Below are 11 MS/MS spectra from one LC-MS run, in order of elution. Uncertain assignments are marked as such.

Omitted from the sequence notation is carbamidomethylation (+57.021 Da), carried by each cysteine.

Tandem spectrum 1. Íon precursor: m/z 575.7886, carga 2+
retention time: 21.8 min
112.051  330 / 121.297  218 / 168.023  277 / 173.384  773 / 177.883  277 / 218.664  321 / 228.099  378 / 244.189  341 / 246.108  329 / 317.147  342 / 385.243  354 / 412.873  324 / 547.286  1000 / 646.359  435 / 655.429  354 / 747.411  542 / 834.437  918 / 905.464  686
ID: SSAASTVGQ(+0.98)VSR
Reliability: 85%
Species: Ferrimicrobium acidiphilum
Annotation:
b3-18: 228.099
b3: 246.108
b4: 317.147
y5: 547.286
y6: 646.359
y7: 747.411
y8: 834.437
y9: 905.464

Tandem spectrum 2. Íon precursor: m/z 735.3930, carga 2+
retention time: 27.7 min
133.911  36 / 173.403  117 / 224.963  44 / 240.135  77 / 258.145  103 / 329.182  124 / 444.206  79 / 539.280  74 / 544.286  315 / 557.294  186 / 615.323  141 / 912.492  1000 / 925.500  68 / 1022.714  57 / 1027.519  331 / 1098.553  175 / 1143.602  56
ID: IGSLADPSLAPGQSR isolated at M+1
Reliability: 90%
Species: Ferrimicrobium acidiphilum
Annotation:
b3-18: 240.135
b3: 258.145
int GSLA: 329.182
b6-18: 539.280
y5: 544.286
b6: 557.294
y6: 615.323
y9: 912.492
b10: 925.500
y10: 1027.519
y11: 1098.553

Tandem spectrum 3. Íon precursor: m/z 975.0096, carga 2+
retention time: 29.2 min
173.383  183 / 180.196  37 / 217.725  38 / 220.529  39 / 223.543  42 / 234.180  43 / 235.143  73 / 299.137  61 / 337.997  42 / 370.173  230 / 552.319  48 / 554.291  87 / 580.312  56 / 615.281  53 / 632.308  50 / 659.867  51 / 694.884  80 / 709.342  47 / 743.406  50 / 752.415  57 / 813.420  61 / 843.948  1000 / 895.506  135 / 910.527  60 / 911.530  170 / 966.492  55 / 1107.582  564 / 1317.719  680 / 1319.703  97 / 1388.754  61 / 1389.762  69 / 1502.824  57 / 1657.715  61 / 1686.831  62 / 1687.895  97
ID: YVPSNAPIPDHEVIIER
Reliability: 90%
Species: Ferrimicrobium acidiphilum
Annotation:
a2: 235.143
int PSN: 299.137
int PSNA: 370.173
y9^2: 554.291
int PSNAPI: 580.312
b6-17: 615.281
b6: 632.308
y12^2: 694.884
y15^2: 843.948
y7: 895.506
prec-17^2: 966.492
y9: 1107.582
y11: 1317.719
y12: 1388.754
y12 13C: 1389.762
y13: 1502.824

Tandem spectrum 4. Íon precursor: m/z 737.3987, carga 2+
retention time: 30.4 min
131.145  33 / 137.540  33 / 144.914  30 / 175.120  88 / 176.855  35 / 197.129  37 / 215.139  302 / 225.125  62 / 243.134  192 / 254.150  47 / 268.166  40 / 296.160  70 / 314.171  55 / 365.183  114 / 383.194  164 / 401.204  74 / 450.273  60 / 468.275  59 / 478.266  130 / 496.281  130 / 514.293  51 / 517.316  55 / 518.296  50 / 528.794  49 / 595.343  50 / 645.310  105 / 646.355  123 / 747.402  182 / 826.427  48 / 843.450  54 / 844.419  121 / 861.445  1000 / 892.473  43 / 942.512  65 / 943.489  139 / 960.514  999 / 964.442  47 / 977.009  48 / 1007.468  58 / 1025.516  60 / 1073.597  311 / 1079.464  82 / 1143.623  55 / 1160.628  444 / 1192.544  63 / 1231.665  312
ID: ELASLVNTQTIQ(+0.98)R
Reliability: 70%
Close rivals: ELASLVNTQ(+0.98)TIQR, 25%
Positional isomers that this scan does not fully resolve.
Species: Ferrimicrobium acidiphilum
Annotation, assuming the first:
y1: 175.120
a2: 215.139
b2-18: 225.125
b2: 243.134
b3-18: 296.160
b3: 314.171
b4-18: 383.194
b4: 401.204
b5-18: 496.281
b5: 514.293
y4: 518.296
y9-17^2: 528.794
b6-18: 595.343
y5: 646.355
y6: 747.402
y7-17: 844.419
y7: 861.445
y8-18: 942.512
y8-17: 943.489
y8: 960.514
y9: 1073.597
y10: 1160.628
y11: 1231.665

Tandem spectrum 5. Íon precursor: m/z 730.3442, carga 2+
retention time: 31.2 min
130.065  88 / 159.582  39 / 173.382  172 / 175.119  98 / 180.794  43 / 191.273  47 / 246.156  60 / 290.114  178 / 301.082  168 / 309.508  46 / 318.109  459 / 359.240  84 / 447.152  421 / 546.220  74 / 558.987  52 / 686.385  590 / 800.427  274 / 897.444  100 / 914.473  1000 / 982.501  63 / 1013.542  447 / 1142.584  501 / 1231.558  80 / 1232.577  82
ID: DW(+15.99)EVNNPTELAR
Reliability: 75%
Annotation:
y1: 175.119
y2: 246.156
a2: 290.114
b2: 318.109
y3: 359.240
b3: 447.152
b4: 546.220
y6: 686.385
y7: 800.427
y8-17: 897.444
y8: 914.473
y9: 1013.542
y10: 1142.584

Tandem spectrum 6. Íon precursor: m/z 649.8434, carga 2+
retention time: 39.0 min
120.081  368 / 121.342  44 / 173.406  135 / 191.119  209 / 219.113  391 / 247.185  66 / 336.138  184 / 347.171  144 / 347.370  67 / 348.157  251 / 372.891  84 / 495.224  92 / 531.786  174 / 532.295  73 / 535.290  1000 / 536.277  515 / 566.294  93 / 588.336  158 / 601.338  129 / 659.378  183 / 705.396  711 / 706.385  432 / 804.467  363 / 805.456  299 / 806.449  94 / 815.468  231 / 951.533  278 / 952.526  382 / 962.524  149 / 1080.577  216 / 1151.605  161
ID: FAQ(+0.98)FVGIPYQK
Reliability: 98%
Species: Ferrimicrobium acidiphilum
Annotation:
imm. F: 120.081
a2: 191.119
b2: 219.113
b3: 348.157
b4: 495.224
y4: 535.290
y6: 705.396
y7: 804.467
y8: 951.533
y9: 1080.577
y10: 1151.605

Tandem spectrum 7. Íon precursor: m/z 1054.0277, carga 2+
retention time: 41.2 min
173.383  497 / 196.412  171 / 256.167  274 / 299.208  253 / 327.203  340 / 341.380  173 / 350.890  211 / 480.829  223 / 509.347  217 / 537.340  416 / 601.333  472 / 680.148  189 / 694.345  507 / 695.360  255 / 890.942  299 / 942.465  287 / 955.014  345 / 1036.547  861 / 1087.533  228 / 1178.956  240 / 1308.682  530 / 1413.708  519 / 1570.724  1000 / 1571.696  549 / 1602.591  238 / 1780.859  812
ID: VGVAPLPTFSGHSYPGYSTIG
Reliability: 60%
Annotation:
b3: 256.167
a4: 299.208
b4: 327.203
a6: 509.347
b6: 537.340
y7: 694.345
y17^2: 890.942
b14: 1413.708
y15: 1570.724
y17: 1780.859

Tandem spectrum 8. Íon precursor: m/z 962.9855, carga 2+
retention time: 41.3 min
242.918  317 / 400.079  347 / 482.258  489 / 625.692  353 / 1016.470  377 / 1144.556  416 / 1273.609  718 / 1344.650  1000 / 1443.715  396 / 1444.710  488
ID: DVPAVVAEGSIVATSFHPE
Reliability: 60%
Annotation:
b5: 482.258
y11: 1144.556
y12: 1273.609
y13: 1344.650
y14: 1443.715
y14 13C: 1444.710

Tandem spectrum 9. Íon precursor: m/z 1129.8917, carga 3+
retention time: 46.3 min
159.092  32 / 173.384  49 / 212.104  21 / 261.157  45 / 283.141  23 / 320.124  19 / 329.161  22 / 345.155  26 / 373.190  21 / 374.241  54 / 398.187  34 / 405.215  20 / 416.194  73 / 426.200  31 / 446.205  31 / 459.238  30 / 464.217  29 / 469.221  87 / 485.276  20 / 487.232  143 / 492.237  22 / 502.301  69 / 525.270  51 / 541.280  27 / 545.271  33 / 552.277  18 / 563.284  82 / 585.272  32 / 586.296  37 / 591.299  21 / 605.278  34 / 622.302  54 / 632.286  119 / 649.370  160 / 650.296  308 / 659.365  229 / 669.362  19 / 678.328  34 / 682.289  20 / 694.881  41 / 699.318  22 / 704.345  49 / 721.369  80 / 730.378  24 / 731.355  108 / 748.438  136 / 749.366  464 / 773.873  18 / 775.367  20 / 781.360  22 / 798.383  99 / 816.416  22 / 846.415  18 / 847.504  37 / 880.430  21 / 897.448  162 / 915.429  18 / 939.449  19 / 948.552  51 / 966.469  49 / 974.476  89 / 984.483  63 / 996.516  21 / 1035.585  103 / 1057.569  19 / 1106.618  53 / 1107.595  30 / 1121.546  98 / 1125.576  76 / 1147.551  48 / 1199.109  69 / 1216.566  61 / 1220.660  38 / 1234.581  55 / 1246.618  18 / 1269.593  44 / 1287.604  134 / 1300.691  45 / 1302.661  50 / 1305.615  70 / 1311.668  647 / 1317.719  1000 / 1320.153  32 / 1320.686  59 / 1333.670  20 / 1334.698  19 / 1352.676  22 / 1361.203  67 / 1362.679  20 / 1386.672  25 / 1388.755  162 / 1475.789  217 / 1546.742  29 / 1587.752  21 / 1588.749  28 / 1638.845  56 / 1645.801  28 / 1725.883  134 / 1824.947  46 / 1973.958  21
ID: AVHAGEVGFDNQAVSLLVGSVGSGAEDGTASLSER isolated at M+1
Reliability: 20%
Close rivals: HWAHVGFVEMGGEKMSKSLGNTLDLTDAVTR isolated at M+1, 20%
More than one peptide fits the precursor and some of the fragments.
Annotation, assuming the first:
b6^2: 283.141
y3-18: 373.190
b10^2: 492.237
y5: 591.299
b8: 721.369
y17-18^2: 781.360
b16^2: 798.383
b17-17^2: 846.415
y21^2: 996.516
y27^2: 1333.670
y21-18: 1973.958

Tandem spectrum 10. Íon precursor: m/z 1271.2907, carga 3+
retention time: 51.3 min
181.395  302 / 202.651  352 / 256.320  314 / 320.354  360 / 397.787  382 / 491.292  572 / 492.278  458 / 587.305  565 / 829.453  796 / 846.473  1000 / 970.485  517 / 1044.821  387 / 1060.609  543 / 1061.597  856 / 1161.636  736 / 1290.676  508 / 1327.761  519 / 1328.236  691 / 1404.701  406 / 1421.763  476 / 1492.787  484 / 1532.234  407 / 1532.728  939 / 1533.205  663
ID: SLSVNTNISAIEAYN(+0.98)NLNATNNAMQ(+0.98)TTINQLSSGLK
Reliability: 10%
Close rivals: SLSVNTNISAIEAYNN(+0.98)LNATNNAMQ(+0.98)TTINQLSSGLK, 10%; SLSVNTNISAIEAYNNLN(+0.98)ATNNAMQ(+0.98)TTINQLSSGLK, 10%; SLSVN(+0.98)TNISAIEAYNNLNATNNAMQ(+0.98)TTINQLSSGLK, 5%
Positional isomers that this scan does not fully resolve.
Annotation, assuming the first:
y5: 491.292
b8: 829.453
y8: 846.473
b10-17: 970.485
y10: 1060.609
y11: 1161.636
y12: 1290.676
y13-17: 1404.701
y13: 1421.763
y14: 1492.787

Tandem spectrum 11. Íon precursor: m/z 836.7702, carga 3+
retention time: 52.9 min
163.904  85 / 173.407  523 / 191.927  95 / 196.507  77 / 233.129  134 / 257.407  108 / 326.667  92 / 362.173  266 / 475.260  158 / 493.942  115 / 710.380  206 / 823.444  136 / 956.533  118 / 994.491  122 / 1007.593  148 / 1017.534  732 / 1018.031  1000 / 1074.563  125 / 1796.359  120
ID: PYTLPATWDDDLLAILMHVRPA
Reliability: 60%
Annotation:
a2: 233.129
b3: 362.173
b4: 475.260
y6: 710.380
y9: 1007.593
y18^2: 1017.534
y18^2 13C: 1018.031
b19-18^2: 1074.563

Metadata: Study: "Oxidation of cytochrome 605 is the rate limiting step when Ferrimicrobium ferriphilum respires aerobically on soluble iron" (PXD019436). The sample material stems from Ferrimicrobium acidiphilum DSM 19497. The sample: strain: DSM 19497; material: cells. The protease used was trypsin. Instrument: Orbitrap Fusion (fragmentation by HCD).